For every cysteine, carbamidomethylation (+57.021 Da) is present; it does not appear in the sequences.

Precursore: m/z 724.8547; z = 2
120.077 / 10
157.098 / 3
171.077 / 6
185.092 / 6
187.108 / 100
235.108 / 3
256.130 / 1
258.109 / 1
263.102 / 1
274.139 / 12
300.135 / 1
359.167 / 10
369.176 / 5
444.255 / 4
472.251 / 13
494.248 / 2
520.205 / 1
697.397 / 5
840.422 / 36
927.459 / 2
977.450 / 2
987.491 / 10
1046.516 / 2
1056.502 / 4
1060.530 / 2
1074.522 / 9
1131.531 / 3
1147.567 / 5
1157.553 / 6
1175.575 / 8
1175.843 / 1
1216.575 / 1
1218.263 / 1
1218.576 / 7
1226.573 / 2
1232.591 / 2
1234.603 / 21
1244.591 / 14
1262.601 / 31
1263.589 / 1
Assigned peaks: 187.108 y2+, 274.139 y3+, 977.450 y10+, 359.167 b3+, 472.251 b4+, 840.422 b8+, 987.491 b9+, 494.248 b9++, 1074.522 b10+, 1175.575 b11+, 1262.601 b12+, 256.130 y3-H2O+, 1056.502 b10-H2O+, 1157.553 b11-H2O+, 1244.591 b12-H2O+, 444.255 a4+, 1147.567 a11+, 1234.603 a12+, 157.098 internal GV, 185.092 internal SP, 235.108 internal FS, 263.102 internal DF, 369.176 internal PGVD
Peptide matches:
* SDRIPGVDFSTSPA	99%
Chemical formula: C62H97N17O23 | Calculated monoisotopic mass: 1447.6943 Da | Precursor mass error: +0.4 ppm | Bond coverage: 7 of 13 | Protein's organism: Sordaria macrospora | Measured neutral mass: 1447.695 Da

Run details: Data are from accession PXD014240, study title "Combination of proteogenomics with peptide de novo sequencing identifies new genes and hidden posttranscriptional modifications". The sample derives from Sordaria macrospora. Conditions of this sample: strain: R19027 (wild type); genotype: wild type; genome: PRJNA391581; material: mycelium; time: 7 days; medium: BMM liquid medium; method: trypsin digestion, pH 8. Digestion: trypsin.